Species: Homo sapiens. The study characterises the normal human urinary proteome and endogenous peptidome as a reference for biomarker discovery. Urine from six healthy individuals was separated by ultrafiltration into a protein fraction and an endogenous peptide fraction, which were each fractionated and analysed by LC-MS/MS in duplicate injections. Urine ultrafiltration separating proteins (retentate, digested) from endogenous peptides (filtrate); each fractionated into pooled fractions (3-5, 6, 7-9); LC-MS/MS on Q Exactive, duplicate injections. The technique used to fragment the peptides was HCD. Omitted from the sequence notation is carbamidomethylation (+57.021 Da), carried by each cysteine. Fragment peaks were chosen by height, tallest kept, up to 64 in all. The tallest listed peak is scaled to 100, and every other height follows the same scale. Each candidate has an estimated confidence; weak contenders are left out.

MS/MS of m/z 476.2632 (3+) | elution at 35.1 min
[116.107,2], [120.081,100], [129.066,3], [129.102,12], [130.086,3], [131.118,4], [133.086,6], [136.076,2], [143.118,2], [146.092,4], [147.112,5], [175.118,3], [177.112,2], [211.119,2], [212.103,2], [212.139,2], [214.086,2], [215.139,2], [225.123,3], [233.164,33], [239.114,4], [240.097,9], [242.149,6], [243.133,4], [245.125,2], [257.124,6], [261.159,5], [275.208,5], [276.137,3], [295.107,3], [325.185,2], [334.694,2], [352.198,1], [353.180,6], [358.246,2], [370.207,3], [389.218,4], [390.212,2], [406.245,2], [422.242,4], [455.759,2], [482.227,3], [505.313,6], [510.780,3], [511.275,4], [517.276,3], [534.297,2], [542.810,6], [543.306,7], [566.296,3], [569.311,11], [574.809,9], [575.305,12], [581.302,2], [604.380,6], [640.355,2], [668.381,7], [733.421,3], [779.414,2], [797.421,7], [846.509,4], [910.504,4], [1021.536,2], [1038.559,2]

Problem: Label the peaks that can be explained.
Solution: 147.112 = y1 +K | 275.208 = y2 +K | 422.242 = y3 +M[Oxidation] | 569.311 = y4 +F | 668.381 = y5 +V | 334.694 = y5++ | 797.421 = y6 +E | 910.504 = y7 +L | 455.759 = y7++ | 1038.559 = y8 +Q | 640.355 = y10++ +LQ | 261.159 = b2 +FL | 389.218 = b3 +Q | 517.276 = b4 +Q | 129.102 = y1-H2O | 130.086 = y1-NH3 | 358.246 = y3-CH4SO | 505.313 = y4-CH4SO | 604.380 = y5-CH4SO | 733.421 = y6-CH4SO | 779.414 = y6-H2O | 390.212 = y6-H2O++ | 846.509 = y7-CH4SO | 1021.536 = y8-NH3 | 510.780 = y8-H2O++ | 511.275 = y8-NH3++ | 574.809 = y9-H2O++ | 575.305 = y9-NH3++ | 233.164 = a2 | 215.139 = int LE-CO | 225.123 = int LE-H2O | 242.149 = int LQ | 243.133 = int LE | 257.124 = int QQ | 276.137 = int M[Oxidation]K | 370.207 = int LQQ | 120.081 = immonium F

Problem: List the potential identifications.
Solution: FLQQLEVFM[Oxidation]KK [high]